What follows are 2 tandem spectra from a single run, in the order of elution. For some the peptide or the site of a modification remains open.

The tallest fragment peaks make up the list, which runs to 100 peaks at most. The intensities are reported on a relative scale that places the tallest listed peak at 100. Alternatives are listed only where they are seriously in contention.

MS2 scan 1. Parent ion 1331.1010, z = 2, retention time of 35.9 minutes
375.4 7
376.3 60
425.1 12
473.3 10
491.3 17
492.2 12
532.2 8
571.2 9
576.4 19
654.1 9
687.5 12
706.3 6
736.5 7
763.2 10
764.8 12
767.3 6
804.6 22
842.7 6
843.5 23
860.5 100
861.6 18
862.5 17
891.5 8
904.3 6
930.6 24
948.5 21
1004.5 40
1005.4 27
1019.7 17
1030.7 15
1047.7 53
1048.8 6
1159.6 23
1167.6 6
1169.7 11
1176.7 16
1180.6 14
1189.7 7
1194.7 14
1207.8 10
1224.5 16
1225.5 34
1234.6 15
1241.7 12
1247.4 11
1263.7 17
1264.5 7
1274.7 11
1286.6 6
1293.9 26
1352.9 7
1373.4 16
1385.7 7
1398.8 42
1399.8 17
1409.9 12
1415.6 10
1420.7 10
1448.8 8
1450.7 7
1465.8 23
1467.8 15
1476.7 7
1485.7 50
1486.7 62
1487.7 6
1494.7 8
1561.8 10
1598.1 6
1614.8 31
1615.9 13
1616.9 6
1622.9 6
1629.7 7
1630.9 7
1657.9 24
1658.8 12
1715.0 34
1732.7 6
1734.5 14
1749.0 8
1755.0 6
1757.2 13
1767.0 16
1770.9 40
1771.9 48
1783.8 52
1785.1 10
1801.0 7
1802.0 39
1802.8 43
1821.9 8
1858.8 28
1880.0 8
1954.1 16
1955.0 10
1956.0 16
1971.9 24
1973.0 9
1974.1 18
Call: (itraq8)-GGLSSGEARDM(ox)AM(ox)DSC(cam)RQNPSV, probability 25%
Annotated peaks: y(7) at 860.5; y(17) at 1956.0; b(3) +(itraq8)-GGL at 532.2; b(10) at 1234.6; b(14) at 1715.0; b(15) +S at 1802.0; y(7)-18 at 842.7; y(7)-17 at 843.5; y(8)-17 at 930.6; b(15)-18 at 1783.8; y(11)-17 or b(21)-18^2 at 1263.7; y(7) isotope at 861.6; b(15) isotope at 1802.8

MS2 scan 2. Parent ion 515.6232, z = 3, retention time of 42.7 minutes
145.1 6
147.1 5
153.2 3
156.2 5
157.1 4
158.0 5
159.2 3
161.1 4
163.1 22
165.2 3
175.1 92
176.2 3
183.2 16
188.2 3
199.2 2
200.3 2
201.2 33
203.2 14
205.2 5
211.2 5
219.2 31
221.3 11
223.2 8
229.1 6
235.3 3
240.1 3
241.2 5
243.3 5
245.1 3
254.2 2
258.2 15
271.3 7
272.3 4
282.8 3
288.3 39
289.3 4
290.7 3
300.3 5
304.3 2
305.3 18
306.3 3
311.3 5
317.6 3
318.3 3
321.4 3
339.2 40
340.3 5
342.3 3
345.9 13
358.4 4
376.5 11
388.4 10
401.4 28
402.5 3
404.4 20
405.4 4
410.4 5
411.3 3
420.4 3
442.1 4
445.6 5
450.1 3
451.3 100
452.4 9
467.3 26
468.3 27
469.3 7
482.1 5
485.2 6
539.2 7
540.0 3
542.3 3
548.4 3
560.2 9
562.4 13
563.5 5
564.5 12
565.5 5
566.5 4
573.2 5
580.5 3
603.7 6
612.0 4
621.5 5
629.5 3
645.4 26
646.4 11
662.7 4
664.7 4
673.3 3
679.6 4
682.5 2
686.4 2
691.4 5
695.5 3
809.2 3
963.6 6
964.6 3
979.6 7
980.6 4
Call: no reliable match

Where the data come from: The sample analysed here came from Rattus rattus. Experimental condition: material: INS-1E insulinoma cells; strain: INS-1E. enzyme=trypsin. Tandem mass spectra were obtained on LTQ Orbitrap Velos by means of CID fragmentation. Low-resolution MS/MS; allow 0.5 m/z on fragment masses.